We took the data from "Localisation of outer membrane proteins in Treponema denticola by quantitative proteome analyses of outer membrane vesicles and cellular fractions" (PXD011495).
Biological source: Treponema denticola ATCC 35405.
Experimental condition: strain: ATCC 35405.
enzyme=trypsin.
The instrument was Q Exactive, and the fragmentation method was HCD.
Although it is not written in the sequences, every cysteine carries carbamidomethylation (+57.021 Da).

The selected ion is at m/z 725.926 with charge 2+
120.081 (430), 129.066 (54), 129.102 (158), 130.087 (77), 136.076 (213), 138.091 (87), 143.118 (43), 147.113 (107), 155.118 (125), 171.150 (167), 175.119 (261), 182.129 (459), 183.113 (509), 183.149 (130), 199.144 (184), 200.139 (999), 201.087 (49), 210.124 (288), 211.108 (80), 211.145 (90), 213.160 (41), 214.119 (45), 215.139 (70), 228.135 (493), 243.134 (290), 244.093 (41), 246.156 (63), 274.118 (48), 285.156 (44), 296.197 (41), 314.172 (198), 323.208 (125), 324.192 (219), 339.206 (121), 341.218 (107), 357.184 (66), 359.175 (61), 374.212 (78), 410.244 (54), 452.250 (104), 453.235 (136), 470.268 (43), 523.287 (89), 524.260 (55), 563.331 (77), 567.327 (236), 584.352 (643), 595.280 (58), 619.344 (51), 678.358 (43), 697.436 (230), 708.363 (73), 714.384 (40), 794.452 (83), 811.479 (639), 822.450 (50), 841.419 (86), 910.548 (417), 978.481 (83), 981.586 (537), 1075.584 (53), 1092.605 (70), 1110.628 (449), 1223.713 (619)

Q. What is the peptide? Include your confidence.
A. QVLEAVNLPLQAR 0.99

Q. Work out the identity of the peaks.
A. 200.139 a2 | 584.352 y5 | 811.479 y7 | 1223.713 y11 | 981.586 y9 | 228.135 b2 | 1110.628 y10 | 910.548 y8 | 243.134 int LE | 210.124 b2-H2O | 175.119 y1 | 567.327 y5-NH3 | 697.436 y6 | 324.192 b3-NH3 | 314.172 int LEA | 453.235 b4-NH3 | 183.149 int LP-CO | 323.208 b3-H2O | 341.218 b3 | 452.250 b4-H2O | 211.145 int LP | 523.287 b5-H2O | 794.452 y7-NH3 | 211.108 b2-NH3 | 374.212 y3 | 215.139 int LE-CO | 246.156 y2 | 201.087 int EA | 214.119 int VN | 285.156 int AVN | 213.160 int VL
Probably mixed in: NLMLHYDFLQR [z=2] - 359.175 b3 | 563.331 y4 | 678.358 y5 | 841.419 y6 | 978.481 y7